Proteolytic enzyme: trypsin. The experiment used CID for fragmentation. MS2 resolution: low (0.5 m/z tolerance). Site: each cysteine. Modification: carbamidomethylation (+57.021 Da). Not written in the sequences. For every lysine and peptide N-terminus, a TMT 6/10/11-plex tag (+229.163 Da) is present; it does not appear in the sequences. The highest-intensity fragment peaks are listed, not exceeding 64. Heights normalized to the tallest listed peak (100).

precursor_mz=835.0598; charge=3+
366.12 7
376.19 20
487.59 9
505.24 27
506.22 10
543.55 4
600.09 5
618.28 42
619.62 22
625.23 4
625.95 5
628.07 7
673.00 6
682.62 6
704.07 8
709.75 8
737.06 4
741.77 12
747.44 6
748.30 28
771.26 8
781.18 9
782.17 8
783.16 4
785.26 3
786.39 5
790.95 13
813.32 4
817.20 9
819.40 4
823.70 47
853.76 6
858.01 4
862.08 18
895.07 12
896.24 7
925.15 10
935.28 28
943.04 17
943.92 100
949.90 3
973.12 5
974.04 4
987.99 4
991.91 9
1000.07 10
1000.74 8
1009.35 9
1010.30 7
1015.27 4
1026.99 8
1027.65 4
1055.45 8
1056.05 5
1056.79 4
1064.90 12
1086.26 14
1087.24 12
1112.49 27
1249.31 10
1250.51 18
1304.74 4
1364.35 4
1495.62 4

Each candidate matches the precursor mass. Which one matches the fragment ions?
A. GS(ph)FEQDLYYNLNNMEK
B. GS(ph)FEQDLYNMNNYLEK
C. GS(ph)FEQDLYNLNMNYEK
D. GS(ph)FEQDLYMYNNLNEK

(B)
How many b and y ions does each candidate match? 9 for A, 13 for B, 11 for C and 10 for D.

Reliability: very likely, 95%
Explained peaks: {"376.19": "y1", "505.24": "y2", "506.22": "y2 13C", "618.28": "y3", "625.23": "b8 2+", "748.30": "b10 2+", "781.18": "y4", "823.70": "y11 2+", "862.08": "b12 2+", "943.04": "y13-H2O 2+ or b13 2+", "973.12": "b6", "974.04": "b6 13C", "1000.07": "b14 2+", "1009.35": "y6", "1010.30": "y6 13C", "1015.27": "b15-H3PO4 2+", "1055.45": "b15-H2O 2+", "1064.90": "b15 2+", "1086.26": "b7", "1087.24": "b7 13C", "1249.31": "b8"}